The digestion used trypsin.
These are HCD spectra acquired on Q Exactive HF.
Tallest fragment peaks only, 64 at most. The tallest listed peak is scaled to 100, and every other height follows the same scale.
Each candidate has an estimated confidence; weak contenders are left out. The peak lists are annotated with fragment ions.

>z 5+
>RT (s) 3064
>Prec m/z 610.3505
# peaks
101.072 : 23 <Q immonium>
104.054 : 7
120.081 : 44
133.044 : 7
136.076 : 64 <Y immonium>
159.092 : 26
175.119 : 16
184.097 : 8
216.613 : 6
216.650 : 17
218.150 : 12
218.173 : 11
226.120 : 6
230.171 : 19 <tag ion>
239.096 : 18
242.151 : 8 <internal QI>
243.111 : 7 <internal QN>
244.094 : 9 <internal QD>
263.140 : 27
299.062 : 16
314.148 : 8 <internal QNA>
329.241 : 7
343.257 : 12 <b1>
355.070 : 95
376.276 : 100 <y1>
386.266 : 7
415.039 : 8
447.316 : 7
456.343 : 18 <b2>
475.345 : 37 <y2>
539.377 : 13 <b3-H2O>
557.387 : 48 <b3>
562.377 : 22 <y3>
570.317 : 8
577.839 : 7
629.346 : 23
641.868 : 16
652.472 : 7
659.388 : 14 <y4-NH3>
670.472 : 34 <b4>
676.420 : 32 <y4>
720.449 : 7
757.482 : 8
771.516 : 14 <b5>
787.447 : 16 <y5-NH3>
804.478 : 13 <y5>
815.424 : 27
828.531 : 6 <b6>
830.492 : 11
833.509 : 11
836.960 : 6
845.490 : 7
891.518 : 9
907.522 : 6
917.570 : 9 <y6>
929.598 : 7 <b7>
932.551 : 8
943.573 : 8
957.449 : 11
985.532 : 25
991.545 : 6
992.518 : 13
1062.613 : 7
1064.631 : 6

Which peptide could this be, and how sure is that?
(tmt)-IITITGTQDQIQNAQYLLQNSVK(tmt)
Confidence: 99%

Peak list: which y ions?
y1, y2, y3, y4, y5 and y6.

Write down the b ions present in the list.
b1, b2, b3, b4, b5, b6 and b7.

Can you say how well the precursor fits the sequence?
The m/z should be 610.3486 in theory, so the error is +3.0 ppm.